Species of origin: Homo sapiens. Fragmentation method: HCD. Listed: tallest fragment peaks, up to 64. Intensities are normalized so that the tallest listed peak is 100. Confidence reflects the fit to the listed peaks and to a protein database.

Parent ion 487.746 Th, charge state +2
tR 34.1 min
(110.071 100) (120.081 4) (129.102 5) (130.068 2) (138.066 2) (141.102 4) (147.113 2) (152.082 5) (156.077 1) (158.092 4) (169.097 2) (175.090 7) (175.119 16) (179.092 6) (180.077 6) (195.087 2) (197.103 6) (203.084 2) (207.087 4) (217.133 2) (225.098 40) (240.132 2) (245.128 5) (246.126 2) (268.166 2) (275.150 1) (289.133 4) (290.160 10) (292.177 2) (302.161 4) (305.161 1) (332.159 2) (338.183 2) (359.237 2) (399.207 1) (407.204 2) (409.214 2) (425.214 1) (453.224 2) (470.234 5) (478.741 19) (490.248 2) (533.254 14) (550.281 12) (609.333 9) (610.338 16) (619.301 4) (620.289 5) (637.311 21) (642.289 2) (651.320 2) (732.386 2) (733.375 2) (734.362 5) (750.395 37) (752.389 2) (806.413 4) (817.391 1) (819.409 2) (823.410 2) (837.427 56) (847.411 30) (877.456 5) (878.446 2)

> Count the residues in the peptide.
Peptide length = 8 residues.

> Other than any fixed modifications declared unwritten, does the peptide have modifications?
No reportable modification.

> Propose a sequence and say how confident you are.
HSISPFMR
Estimated confidence: 99%

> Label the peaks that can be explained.
immonium H 110.071, immonium F 120.081, y(1)-NH3+ 158.092, y(1)+ 175.119, a(2)+ 197.103, b(2)-H2O+ 207.087, int PF-CO 217.133, b(2)+ 225.098, int PF 245.128, y(2)-NH3+ 289.133, int SPF 332.159, b(3)+ 338.183, b(4)-H2O+ 407.204, b(4)+ 425.214, y(3)+ 453.224, parent-H2O++ 478.741, y(4)-NH3+ 533.254, y(4)+ 550.281, y(5)-H2O+ 619.301, y(5)-NH3+ 620.289, y(5)+ 637.311, b(6)-H2O+ 651.320, y(6)-H2O+ 732.386, y(6)-NH3+ 733.375, y(6)+ 750.395, y(7)-H2O+ 819.409, y(7)+ 837.427